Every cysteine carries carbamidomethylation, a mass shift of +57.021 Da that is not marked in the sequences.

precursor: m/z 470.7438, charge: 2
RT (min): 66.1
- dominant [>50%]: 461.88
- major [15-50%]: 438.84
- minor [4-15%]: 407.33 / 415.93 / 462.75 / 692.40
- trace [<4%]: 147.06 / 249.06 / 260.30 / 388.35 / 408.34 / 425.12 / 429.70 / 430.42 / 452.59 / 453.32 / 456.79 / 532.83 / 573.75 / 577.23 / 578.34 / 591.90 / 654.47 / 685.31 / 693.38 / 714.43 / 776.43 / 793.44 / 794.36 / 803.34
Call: M(ox)TDGLFLK
Reliability: very high
Modified residues: oxidation on M1
Chemical formula: C42H69N9O13S
Monoisotopic mass: 939.4736 Da
Bonds covered: 4 of 7
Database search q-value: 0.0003
Assignments: 147.06 (y1); 249.06 (b2); 388.35 (y7-H2O^2); 407.33 (y3); 408.34 (y3 isotope); 461.88 (parent-H2O^2); 577.23 (y5); 578.34 (y5 isotope); 692.40 (y6); 693.38 (y6 isotope); 794.36 (b7)

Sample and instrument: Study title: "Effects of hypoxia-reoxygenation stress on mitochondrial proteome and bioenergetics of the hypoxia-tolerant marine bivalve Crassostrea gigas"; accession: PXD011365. Species sampled: Magallana gigas. Recorded for this sample: material: gill mitochondria; extract: phosphoprotein-enriched mitochondrial proteins. Digest: trypsin. These are CID spectra. Low-resolution MS/MS; allow 0.5 m/z on fragment masses.